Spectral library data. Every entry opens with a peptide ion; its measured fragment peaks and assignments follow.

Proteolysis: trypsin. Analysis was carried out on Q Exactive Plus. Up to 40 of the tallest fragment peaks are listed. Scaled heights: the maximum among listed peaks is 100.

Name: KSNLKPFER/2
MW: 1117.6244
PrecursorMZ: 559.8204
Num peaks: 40
84.081 64 imm K-NH3
86.097 9 imm L/I
101.107 7 a1+
129.102 54
158.093 5 y1-NH3+
175.119 35 y1+
202.082 6
209.128 5
226.154 47
230.114 8
246.156 28
256.129 15
297.193 7
313.188 8
317.218 5
327.166 27
333.188 5
335.156 5
338.957 8
384.223 24
414.198 7
415.269 6 a4+
426.236 5 b4-NH3+
432.208 57
437.251 7
443.262 6 b4+
455.261 53
516.293 10
524.284 10
542.294 100
543.275 41
548.281 83 y4+
550.817 16 prec-H2O++
571.355 15 b5+
676.377 31 y5+
789.464 7 y6+
810.396 6
903.500 36 y7+
990.536 88 y8+
1101.607 39
Reliability: 99%

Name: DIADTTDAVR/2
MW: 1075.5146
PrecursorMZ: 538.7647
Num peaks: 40
84.045 1
84.081 2
86.097 13 imm L/I
88.040 2 a1+
101.071 3
110.072 2
120.081 3
129.102 3
136.075 1
141.102 2
147.112 2
156.102 3
157.133 2
159.077 1 int(AD-CO)
175.119 6 y1+
183.113 3
187.071 2 int(AD)
201.123 100 a2+
210.025 1
229.118 28 b2+
288.119 1 int(ADT)
299.060 3
300.154 4 b3+
301.059 3
345.223 7 y3+
380.183 2 y7-H2O++
415.703 2 y8-H2O++
437.212 2
460.250 5 y4+
487.260 2
520.226 2
560.278 2
561.299 9 y5+
662.346 24 y6+
759.354 2 y7-H2O+
763.362 2
777.371 31 y7+
830.394 6 y8-H2O+
848.409 76 y8+
1075.577 7
Reliability: 99%

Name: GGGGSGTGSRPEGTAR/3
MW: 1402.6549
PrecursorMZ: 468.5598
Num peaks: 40
101.072 8
110.072 17
115.051 24 b2+
120.081 18
127.051 10
129.103 45
130.087 9
147.113 17
172.071 12 b3+
175.119 25 y1+
184.072 8
186.124 10
190.051 7
204.135 19
219.149 13
265.120 7
283.141 7
343.212 7
349.151 22
360.717 7
399.740 7
437.231 7 y8++
441.212 8
451.192 17
459.248 9
459.757 8
529.291 7
629.322 7
630.320 10 y6+
930.476 41 y9+
1031.525 38 y10+
1070.531 10 y11-H2O+
1088.546 100 y11+
1140.547 14
1158.569 25
1175.576 65 y12+
1214.588 11 y13-H2O+
1232.599 51 y13+
1271.610 11 y14-H2O+
1289.620 53 y14+
Reliability: 99%

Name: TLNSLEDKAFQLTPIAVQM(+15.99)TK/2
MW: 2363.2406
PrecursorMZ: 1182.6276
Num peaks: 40
210.025 2
395.195 3 y3+
506.228 2 y4-NH3+
511.287 2 b5-H2O+
523.255 4 y4+
622.317 2 y5+
693.360 5 y6+
773.369 2 b7+
839.502 5 y8-CH4SO+
901.459 1 b8+
903.493 12 y8+
905.514 1
940.542 3 y9-CH4SO+
972.497 5 b9+
1004.542 6 y9+
1076.054 1
1117.627 3 y10+
1119.570 5 b10+
1141.615 1
1142.100 1
1175.098 1
1245.684 4 y11+
1247.631 3 b11+
1329.737 2
1360.700 3 b12+
1392.748 6 y12+
1399.780 1
1443.732 3 b13-H2O+
1461.746 8 b13+
1463.778 5 y13+
1592.871 2
1671.869 2 b15+
1707.918 1
1772.960 1
1842.004 2 b17+
1843.030 2
2153.970 2
2300.247 42
2346.224 7
2364.243 100 prec+
Reliability: 99%